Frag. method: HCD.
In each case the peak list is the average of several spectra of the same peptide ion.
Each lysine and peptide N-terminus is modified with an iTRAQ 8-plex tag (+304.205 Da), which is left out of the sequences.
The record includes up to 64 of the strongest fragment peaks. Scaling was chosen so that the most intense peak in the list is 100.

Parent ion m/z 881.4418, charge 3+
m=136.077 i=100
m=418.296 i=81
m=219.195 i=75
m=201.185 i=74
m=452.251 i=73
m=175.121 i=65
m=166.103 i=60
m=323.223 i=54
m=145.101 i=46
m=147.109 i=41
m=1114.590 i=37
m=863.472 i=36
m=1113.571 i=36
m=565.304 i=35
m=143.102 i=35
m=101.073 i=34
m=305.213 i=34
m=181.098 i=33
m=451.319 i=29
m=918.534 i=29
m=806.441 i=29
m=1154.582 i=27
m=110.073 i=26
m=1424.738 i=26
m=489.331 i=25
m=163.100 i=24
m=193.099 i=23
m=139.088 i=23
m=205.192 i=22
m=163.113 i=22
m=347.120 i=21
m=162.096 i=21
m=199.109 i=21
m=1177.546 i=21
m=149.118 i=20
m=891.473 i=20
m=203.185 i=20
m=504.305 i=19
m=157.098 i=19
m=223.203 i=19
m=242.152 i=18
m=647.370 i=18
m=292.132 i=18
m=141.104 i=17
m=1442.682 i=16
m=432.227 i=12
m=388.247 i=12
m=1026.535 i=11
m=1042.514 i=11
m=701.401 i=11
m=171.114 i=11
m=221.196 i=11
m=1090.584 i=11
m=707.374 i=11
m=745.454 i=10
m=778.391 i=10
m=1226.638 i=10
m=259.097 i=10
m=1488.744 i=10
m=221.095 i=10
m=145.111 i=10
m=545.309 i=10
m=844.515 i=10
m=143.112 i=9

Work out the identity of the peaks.
y1 = 175.121; y3 = 432.227; y4 = 545.309; y6 = 701.401; y10 = 1177.546; y13 = 1488.744; b1 = 452.251; b4 = 707.374; b5 = 806.441; b6 = 863.472; b7 = 1026.535; b8 = 1154.582; y9-CH4SO = 1042.514; y10-CH4SO = 1113.571; y11-CH4SO = 1226.638; y13-CH4SO = 1424.738; b8-CH4SO = 1090.584; imm. Q = 101.073; imm. Y = 136.077; tag ion = 305.213; y10-CH4SO isotope = 1114.590

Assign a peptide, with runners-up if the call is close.
M[+15.9949]PSAVGYQPTLAEEM[+15.9949]GVLQER (99%)

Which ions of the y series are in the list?
y1, y3, y4, y6, y10 and y13.